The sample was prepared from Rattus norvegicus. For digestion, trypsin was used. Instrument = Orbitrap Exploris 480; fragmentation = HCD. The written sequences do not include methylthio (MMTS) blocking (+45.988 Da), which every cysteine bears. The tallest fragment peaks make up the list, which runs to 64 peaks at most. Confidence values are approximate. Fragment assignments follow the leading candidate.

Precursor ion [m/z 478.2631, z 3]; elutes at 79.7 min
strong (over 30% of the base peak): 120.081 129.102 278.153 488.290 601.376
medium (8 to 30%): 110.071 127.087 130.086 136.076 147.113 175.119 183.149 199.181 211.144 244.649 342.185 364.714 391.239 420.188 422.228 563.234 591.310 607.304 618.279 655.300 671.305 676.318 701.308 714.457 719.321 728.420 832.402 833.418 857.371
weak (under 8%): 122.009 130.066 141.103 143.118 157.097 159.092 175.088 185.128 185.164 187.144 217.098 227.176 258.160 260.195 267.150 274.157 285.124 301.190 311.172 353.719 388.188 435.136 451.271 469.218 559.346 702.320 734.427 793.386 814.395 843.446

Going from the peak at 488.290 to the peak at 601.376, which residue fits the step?
The interval measures 113.086 and matches leucine or isoleucine (L/I), residue mass 113.084.

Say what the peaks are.
y4 (488.290) | a2 (129.102) | y5 (601.376) | y2 (278.153) | y1 (147.113) | internal IP (211.144) | b7 (719.321) | internal II-28 (199.181) | b8 (832.402) | internal IP-28 (183.149) | b7-18 (701.308) | y4^2 (244.649) | y1-17 (130.086) | b6 (618.279) | y3 (391.239) | y6 (714.457) | internal PLM (342.185) | internal II (227.176) | b2 (157.097) | b8-18 (814.395) | internal PSCT (435.136) | y5^2 (301.190) | b5-18 (451.271)

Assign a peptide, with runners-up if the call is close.
  GVKPSCTIIPLMK [99%]

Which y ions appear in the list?
y1, y2, y3, y4, y5 and y6.

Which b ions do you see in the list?
b2, b6, b7 and b8.

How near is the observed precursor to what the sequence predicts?
The theoretical value, m/z 478.2623, yields a relative error of +1.6 ppm.

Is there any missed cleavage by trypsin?
Missed sites: 0.